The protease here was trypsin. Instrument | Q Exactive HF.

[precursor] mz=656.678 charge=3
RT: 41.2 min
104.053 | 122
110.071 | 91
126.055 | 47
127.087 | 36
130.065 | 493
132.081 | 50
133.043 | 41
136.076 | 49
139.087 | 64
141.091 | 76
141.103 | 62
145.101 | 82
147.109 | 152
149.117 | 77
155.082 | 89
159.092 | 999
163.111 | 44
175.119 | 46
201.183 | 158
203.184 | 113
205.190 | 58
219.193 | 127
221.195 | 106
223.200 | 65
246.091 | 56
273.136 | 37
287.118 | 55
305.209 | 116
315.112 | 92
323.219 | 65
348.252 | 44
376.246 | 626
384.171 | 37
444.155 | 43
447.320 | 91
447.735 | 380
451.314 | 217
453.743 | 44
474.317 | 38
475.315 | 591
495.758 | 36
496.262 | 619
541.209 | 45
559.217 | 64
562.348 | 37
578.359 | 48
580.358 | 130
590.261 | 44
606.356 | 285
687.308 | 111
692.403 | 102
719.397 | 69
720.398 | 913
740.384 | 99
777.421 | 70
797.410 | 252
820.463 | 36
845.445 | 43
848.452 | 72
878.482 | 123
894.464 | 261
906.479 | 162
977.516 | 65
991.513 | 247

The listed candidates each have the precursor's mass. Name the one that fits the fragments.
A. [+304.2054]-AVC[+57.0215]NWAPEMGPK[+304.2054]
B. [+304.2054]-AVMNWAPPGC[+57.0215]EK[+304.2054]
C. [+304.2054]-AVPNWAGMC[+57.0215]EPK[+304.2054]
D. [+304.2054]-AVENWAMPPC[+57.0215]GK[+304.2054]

The answer is [+304.2054]-AVMNWAPPGC[+57.0215]EK[+304.2054], option B.

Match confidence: 99%
Labelled peaks: immonium M at 104.053; int(PG-CO) at 127.087; immonium C(cam) at 133.043; int(PG) at 155.082; immonium W at 159.092; int(MN) at 246.091; cleaved tag at 305.209; int(PGC[+57.0215]) at 315.112; a1 at 348.252; b1 at 376.246; int(PGC[+57.0215]E) at 444.155; a2 at 447.320; y5²⁺ at 447.735; y1 at 451.314; b2 at 475.315; y6²⁺ at 496.262; y2-H2O at 562.348; a3 at 578.359; y2 at 580.358; b3 at 606.356; a4 at 692.403; b4 at 720.398; y3 at 740.384; y4 at 797.410; a5 at 878.482; y5 at 894.464; b5 at 906.479; b6 at 977.516; y6 at 991.513